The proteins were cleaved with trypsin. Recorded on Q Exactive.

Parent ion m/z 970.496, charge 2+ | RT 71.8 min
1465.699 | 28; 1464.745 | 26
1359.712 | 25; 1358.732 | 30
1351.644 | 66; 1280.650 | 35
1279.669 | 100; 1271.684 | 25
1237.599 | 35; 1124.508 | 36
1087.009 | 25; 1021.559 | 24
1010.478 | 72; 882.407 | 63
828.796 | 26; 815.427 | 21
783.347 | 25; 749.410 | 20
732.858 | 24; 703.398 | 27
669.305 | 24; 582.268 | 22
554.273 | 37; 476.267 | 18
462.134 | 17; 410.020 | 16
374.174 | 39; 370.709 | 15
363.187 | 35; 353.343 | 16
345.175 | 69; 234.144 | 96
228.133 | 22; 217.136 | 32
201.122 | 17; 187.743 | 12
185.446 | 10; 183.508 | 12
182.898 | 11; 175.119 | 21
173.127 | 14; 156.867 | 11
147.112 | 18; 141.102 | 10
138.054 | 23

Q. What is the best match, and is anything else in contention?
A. IMEAHSNVQNLNLIESK (0.99)

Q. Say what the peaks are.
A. 147.112 = y1, 217.136 = a2, 228.133 = int(VQ), 234.144 = y2, 345.175 = y3-H2O, 363.187 = y3, 374.174 = b3, 476.267 = y4, 554.273 = a5, 582.268 = b5, 669.305 = b6, 703.398 = y6, 732.858 = b13++, 783.347 = b7, 882.407 = b8, 1010.478 = b9, 1124.508 = b10, 1237.599 = b11, 1271.684 = y11, 1351.644 = b12, 1358.732 = y12, 1464.745 = b13

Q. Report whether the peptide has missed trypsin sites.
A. There are none.

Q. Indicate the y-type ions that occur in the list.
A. y1, y2, y3, y4, y6, y11 and y12.

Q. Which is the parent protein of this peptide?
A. FERMT2 (MEDL_4522, A0A8S3PYD6), residues 532 to 548.

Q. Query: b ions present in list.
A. b3, b5, b6, b7, b8, b9, b10, b11, b12 and b13.